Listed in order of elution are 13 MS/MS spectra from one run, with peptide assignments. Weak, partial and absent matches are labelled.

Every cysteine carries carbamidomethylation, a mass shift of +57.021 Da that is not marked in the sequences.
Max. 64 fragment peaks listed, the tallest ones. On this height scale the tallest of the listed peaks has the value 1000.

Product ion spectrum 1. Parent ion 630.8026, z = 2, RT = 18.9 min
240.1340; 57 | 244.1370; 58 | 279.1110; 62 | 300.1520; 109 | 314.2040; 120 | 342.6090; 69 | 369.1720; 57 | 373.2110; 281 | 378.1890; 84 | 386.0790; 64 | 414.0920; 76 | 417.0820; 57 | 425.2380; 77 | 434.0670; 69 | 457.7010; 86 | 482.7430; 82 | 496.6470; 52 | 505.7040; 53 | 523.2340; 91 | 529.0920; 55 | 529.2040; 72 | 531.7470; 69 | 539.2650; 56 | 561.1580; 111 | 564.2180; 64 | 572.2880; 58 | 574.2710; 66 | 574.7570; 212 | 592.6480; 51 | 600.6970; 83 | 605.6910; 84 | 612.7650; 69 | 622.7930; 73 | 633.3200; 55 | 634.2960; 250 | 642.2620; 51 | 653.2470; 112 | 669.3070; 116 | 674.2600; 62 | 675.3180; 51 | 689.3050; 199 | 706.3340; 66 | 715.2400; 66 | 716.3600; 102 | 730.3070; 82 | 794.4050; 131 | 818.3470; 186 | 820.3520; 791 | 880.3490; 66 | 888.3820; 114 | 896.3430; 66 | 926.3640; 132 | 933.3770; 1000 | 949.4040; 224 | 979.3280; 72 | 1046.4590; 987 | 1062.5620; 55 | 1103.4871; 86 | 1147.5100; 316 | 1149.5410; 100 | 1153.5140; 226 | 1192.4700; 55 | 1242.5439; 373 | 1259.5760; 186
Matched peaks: 373.2110 (y3 +PEK); 689.3050 (y6 +SND); 818.3470 (y7 +E); 933.3770 (y8 +D); 1046.4590 (y9 +I); 1147.5100 (y10 +T); 572.2880 (b5); 888.3820 (b8 +SND); 425.2380 (b4-18)
Proposed peptides:
1. ITIDESNDPEK [0.99]

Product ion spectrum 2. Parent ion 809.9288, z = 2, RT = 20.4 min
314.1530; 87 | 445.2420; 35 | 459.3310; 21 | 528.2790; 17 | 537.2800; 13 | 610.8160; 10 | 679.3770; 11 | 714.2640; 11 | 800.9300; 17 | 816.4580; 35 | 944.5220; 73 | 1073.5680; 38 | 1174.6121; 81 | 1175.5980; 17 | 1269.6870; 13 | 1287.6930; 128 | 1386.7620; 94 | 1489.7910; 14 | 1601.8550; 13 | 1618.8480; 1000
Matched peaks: 459.3310 (y4); 816.4580 (y7 +NNE); 944.5220 (y8 +Q); 1073.5680 (y9 +E); 537.2800 (y9^2); 1174.6121 (y10 +T); 1287.6930 (y11 +I); 1386.7620 (y12 +V); 445.2420 (b4); 1269.6870 (y11-18); 314.1530 (b3-18); 528.2790 (b5-18); 800.9300 (prec-18^2); 1618.8480 (prec)
Proposed peptides:
1. MTVITEQNNEAIKK [0.99]

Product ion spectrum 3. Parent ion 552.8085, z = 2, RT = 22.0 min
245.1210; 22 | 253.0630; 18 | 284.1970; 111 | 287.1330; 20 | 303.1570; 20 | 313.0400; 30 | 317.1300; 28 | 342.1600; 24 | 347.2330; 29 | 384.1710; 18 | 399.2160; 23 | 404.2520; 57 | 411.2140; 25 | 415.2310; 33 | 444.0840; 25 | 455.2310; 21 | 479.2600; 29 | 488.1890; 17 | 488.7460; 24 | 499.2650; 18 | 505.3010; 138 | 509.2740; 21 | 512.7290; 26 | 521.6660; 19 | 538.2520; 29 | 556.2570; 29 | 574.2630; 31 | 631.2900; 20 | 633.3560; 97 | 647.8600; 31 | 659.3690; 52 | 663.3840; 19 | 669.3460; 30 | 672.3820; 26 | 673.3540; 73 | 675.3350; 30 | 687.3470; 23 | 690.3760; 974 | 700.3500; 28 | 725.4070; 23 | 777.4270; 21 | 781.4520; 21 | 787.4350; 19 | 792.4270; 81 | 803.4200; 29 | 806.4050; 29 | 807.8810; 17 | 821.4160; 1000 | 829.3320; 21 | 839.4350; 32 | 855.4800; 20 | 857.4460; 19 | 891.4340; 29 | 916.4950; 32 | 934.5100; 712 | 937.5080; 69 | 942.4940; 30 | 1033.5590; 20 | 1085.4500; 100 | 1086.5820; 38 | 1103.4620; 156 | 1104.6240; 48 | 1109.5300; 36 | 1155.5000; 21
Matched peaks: 347.2330 (y3 +VTK); 404.2520 (y4 +G); 505.3010 (y5 +T); 633.3560 (y6 +Q); 690.3760 (y7 +G); 821.4160 (y8 +M); 411.2140 (y8^2); 934.5100 (y9 +I); 1033.5590 (y10 +V); 284.1970 (b3 +AVI); 415.2310 (b4 +M); 857.4460 (b9); 673.3540 (y7-17); 803.4200 (y8-18); 916.4950 (y9-18); 839.4350 (b9-18); 287.1330 (int(GQT)); 317.1300 (int(MGQ))
Proposed peptides:
1. AVIMGQTGVTK [0.99]

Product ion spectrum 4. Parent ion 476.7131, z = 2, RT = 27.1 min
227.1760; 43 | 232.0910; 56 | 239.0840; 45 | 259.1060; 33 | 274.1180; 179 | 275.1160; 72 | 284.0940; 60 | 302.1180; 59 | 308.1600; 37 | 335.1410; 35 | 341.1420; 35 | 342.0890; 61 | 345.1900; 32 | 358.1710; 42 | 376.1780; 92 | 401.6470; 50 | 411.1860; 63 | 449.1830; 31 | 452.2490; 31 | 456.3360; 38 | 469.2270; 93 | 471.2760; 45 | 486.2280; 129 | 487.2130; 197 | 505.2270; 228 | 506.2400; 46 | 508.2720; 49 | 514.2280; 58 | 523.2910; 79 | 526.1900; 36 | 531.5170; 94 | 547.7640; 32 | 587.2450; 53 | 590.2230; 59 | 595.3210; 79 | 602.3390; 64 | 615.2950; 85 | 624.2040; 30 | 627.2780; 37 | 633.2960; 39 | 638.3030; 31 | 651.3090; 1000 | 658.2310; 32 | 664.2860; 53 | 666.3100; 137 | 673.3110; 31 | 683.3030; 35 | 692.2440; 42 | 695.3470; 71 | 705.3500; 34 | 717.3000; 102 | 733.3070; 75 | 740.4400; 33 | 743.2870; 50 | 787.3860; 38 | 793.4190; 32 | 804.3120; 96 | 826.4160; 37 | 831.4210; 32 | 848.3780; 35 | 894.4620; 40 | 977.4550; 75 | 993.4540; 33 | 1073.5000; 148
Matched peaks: 376.1780 (y3 +DNK); 651.3090 (y5 +FQ); 302.1180 (b2 +DW); 449.1830 (b3 +F); 358.1710 (y3-18); 486.2280 (y4-18); 487.2130 (y4-17); 633.2960 (y5-18); 274.1180 (a2)
Proposed peptides:
1. DWFQDNK [0.80]

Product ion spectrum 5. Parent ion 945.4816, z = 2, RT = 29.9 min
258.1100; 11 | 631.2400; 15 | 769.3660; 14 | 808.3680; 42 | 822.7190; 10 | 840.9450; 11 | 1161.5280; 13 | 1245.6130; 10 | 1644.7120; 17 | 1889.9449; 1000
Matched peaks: 631.2400 (b5); 1889.9449 (prec)
Proposed peptides:
1. MQENQIKLEECGALVK [0.60]

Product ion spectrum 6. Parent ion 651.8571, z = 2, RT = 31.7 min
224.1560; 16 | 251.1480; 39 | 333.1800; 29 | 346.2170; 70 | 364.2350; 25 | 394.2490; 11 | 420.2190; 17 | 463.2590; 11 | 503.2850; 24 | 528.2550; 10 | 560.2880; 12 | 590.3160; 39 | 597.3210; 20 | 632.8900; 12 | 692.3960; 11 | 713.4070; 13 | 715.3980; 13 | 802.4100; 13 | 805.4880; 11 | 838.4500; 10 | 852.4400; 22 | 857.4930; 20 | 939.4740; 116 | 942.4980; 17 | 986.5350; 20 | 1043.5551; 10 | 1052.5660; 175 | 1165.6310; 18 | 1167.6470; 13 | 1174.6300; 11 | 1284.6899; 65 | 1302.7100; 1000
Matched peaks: 333.1800 (y3 +GEK); 503.2850 (y5 +GI); 590.3160 (y6 +S); 852.4400 (y8 +YV); 939.4740 (y9 +S); 1052.5660 (y10 +L); 1165.6310 (y11 +L); 251.1480 (b2 +HL); 364.2350 (b3 +L); 713.4070 (b6 +SYV); 346.2170 (b3-18); 420.2190 (b8-18^2); 1302.7100 (prec); 463.2590 (int(LSYV))
Proposed peptides:
1. HLLSYVSGIGEK [0.99]

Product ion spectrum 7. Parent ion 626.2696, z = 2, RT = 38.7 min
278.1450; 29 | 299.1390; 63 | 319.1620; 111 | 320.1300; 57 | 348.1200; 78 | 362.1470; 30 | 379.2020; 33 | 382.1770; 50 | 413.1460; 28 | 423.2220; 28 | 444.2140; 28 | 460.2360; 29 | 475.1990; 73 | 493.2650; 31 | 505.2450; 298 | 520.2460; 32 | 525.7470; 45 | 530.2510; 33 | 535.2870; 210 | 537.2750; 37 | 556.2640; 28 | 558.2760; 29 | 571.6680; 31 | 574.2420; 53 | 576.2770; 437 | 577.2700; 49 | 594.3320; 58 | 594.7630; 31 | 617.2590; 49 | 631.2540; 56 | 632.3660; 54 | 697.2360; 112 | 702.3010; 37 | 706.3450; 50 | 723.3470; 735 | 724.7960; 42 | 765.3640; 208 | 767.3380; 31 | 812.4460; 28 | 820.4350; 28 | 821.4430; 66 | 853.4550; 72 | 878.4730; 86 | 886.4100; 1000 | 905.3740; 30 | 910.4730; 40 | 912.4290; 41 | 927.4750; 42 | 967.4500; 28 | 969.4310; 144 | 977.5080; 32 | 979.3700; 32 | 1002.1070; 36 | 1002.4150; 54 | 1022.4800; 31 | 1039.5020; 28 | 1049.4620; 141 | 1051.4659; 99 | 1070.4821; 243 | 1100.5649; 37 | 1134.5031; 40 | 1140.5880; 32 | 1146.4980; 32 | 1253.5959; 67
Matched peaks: 319.1620 (y3 +GDK); 505.2450 (y4 +W); 576.2770 (y5 +A); 723.3470 (y6 +F); 886.4100 (y7 +Y); 1049.4620 (y8 +Y); 348.1200 (b3-18); 617.2590 (prec-18^2); 382.1770 (int(YFA))
Proposed peptides:
1. DSYYFAWGDK [0.99]

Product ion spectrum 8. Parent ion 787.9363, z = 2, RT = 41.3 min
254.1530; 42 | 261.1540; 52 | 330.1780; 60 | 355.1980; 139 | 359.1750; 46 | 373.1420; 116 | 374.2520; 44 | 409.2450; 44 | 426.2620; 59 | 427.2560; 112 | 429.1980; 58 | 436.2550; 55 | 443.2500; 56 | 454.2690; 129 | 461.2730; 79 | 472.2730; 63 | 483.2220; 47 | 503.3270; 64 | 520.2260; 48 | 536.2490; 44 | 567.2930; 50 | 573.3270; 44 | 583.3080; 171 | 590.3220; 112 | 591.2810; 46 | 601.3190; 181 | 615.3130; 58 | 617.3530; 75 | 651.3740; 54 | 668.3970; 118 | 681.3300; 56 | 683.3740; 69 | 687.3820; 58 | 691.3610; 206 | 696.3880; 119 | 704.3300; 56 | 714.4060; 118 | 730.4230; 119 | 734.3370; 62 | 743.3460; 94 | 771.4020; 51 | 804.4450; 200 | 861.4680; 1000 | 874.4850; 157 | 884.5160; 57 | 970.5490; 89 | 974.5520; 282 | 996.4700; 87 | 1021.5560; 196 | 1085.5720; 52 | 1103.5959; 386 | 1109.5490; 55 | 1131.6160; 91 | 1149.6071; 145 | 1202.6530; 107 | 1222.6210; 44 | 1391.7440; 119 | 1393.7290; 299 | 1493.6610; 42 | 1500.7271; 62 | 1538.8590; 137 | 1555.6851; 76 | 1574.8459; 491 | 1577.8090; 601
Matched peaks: 261.1540 (y3 +GGK); 461.2730 (y5 +SL); 590.3220 (y6 +E); 691.3610 (y7 +T); 804.4450 (y8 +L); 861.4680 (y9 +G); 974.5520 (y10 +L); 1103.5959 (y11 +E); 1202.6530 (y12 +V); 472.2730 (b5); 601.3190 (b6 +E); 714.4060 (b7 +L); 884.5160 (b9 +GL); 1085.5720 (y11-18); 254.1530 (b3-18); 355.1980 (b4-18); 454.2690 (b5-18); 583.3080 (b6-18); 696.3880 (b7-18); 573.3270 (a6); 443.2500 (int(TVEL))
Proposed peptides:
1. LASTVELGLTESLGGK [0.99]

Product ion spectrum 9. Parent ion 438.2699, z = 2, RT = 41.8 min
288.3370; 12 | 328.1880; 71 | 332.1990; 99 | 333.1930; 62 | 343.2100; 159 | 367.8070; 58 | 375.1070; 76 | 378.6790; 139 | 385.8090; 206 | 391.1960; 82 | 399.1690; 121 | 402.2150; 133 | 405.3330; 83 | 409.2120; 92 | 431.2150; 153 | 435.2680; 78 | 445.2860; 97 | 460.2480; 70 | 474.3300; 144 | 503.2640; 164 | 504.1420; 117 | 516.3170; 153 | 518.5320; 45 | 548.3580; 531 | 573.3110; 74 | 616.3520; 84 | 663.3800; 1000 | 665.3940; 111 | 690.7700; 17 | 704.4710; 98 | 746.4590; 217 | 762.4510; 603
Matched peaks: 435.2680 (y3 +IFR); 548.3580 (y4 +I); 663.3800 (y5 +D); 332.1990 (y5^2); 762.4510 (y6 +V); 328.1880 (b3 +LVD)
Proposed peptides:
1. LVDIIFR [0.90]
2. LVDILFR [0.05]

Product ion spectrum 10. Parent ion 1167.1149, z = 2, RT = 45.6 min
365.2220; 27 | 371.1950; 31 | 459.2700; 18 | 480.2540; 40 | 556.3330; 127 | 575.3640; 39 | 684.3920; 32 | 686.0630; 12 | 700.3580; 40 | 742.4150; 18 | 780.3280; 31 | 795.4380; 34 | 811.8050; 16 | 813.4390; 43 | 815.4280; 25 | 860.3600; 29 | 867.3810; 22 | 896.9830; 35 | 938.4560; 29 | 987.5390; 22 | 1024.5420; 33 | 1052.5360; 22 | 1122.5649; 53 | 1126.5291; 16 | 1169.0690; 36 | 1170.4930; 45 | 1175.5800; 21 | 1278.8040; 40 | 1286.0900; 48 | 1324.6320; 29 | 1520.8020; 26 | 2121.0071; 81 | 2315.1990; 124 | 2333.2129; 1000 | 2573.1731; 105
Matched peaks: 365.2220 (y3 +AFK); 480.2540 (y4 +D); 938.4560 (y9); 1122.5649 (y11 +AI); 1520.8020 (y15); 556.3330 (b5); 684.3920 (b6 +Q); 813.4390 (b7 +E); 1052.5360 (y20-17^2); 795.4380 (b7-18); 2333.2129 (prec)
Proposed peptides:
1. IVTEIQEPVTTAIASNSVDAFK [0.90]

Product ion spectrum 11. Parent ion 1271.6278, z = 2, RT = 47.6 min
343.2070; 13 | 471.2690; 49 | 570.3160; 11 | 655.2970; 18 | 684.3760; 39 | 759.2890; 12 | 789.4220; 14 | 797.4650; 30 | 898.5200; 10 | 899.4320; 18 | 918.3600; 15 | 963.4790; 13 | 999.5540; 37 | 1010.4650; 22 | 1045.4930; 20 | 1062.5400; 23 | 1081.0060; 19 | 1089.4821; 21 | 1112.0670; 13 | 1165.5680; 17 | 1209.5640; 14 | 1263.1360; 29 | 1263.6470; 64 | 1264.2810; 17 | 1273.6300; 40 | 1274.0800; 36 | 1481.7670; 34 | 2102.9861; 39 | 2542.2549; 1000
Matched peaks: 343.2070 (y3 +APR); 471.2690 (y4 +Q); 684.3760 (y6 +NV); 797.4650 (y7 +I); 898.5200 (y8 +T); 999.5540 (y9 +T); 899.4320 (b8); 1209.5640 (b10 +YF); 1045.4930 (b9-17); 1263.1360 (prec-17^2); 2542.2549 (prec); 1263.6470 (prec-17^2 M+1)
Proposed peptides:
1. VNNLTDELYFNGYTTINVQAPR [0.90]

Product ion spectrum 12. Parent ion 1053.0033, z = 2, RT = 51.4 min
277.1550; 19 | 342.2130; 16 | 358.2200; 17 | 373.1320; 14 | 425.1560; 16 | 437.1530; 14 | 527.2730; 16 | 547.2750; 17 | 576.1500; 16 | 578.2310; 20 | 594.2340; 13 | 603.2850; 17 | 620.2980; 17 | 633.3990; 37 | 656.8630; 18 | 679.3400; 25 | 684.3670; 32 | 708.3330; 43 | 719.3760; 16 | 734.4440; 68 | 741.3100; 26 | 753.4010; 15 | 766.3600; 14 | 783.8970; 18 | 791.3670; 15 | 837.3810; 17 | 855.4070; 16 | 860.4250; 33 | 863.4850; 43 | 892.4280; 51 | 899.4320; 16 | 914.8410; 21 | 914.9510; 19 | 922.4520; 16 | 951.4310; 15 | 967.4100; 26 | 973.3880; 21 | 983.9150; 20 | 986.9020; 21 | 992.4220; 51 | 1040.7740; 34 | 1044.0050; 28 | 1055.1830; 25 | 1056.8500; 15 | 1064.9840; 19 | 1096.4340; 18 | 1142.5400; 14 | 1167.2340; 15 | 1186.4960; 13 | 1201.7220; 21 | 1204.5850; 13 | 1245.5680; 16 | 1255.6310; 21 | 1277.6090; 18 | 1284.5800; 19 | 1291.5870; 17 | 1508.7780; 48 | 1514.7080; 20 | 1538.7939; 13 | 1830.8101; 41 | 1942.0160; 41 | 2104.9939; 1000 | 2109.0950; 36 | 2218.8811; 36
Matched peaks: 633.3990 (y5); 734.4440 (y6 +T); 863.4850 (y7 +E); 914.9510 (y15^2); 277.1550 (b2 +YL); 1044.0050 (prec-18^2)
Proposed peptides:
1. YLSDLDFCEVETPYLIK [0.90]

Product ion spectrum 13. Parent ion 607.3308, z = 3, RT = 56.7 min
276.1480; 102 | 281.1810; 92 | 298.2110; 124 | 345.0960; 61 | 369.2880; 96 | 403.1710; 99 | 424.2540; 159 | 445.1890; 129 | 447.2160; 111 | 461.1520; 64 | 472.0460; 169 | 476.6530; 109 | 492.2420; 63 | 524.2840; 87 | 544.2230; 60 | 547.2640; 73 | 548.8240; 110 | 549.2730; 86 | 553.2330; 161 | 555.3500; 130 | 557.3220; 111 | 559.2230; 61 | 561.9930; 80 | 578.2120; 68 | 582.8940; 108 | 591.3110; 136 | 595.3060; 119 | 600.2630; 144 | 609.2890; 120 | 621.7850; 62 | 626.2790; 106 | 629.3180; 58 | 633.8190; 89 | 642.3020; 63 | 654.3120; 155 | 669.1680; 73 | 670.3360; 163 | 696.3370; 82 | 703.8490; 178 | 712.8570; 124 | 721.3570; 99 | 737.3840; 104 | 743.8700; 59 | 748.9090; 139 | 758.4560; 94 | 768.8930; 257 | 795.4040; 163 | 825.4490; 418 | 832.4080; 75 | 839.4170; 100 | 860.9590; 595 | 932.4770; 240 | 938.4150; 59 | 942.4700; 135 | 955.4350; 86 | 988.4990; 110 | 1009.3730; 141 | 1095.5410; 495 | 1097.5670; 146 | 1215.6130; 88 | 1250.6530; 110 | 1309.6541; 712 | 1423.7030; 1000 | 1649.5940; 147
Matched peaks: 549.2730 (y4); 696.3370 (y5 +F); 795.4040 (y6 +V); 932.4770 (y7 +H); 1095.5410 (y8 +Y); 1309.6541 (y10 +TL); 1423.7030 (y11 +N); 768.8930 (y12^2 +L); 825.4490 (y13^2 +L); 860.9590 (y14^2 +A); 703.8490 (y11-17^2); 298.2110 (int(ALL)); 492.2420 (int(NTLY)); 547.2640 (int(YHVF))
Proposed peptides:
1. VALLNTLYHVFCLEK [0.99]

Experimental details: The sample analysed here came from Flavobacterium johnsoniae. The digestion used trypsin. The instrument in this experiment was timsTOF Pro.